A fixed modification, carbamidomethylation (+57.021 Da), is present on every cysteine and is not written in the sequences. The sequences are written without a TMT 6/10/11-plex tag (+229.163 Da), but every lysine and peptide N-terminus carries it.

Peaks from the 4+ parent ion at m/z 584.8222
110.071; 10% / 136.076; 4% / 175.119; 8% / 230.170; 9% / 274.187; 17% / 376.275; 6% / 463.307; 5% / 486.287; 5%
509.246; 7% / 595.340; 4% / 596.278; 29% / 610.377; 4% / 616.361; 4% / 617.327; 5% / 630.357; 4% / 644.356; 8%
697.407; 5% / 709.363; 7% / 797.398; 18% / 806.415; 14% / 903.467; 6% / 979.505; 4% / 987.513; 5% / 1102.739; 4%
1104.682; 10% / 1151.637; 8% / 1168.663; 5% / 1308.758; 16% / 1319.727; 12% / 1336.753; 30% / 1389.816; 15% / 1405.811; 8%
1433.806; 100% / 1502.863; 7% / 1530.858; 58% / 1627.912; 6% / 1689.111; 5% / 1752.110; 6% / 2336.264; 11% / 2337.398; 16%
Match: REEAPSLRPAPPPISGGGYR, probability 0.90
Modifications: only the fixed ones
Elemental formula: C100[13C]4H167N30[15N]O30
Precursor mass error: -0.1 ppm
Matched intensity: 70%
Cleavages seen: 9 of 19
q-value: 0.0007
Protein match: Fibrinogen beta chain (FGB, P02675)
Location: 53-72
Observed mass: 2335.260 Da
Peak labels:
ion	m/z
Y immonium	136.076
y1	175.119
tag ion	230.170
y5	509.246
y6	596.278
a3	616.361
b3	644.356
y7	709.363
y8	806.415
y9	903.467
b8-NH3	1151.637
b8	1168.663
a10	1308.758
b10-NH3	1319.727
b10	1336.753
a11	1405.811
b11	1433.806
a12	1502.863
b12	1530.858
b13	1627.912
parent	2336.264

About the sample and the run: The sample was prepared from Homo sapiens. Recorded for this sample: material: esophageal biopsy; multiplexed: Barrett's esophagus, paired adjacent normal and non-Barrett's control biopsies. The digesting enzyme was trypsin. MS/MS acquired on Q Exactive HF-X. Fragment m/z values are singly charged equivalents where a charge could be assigned, and as recorded otherwise.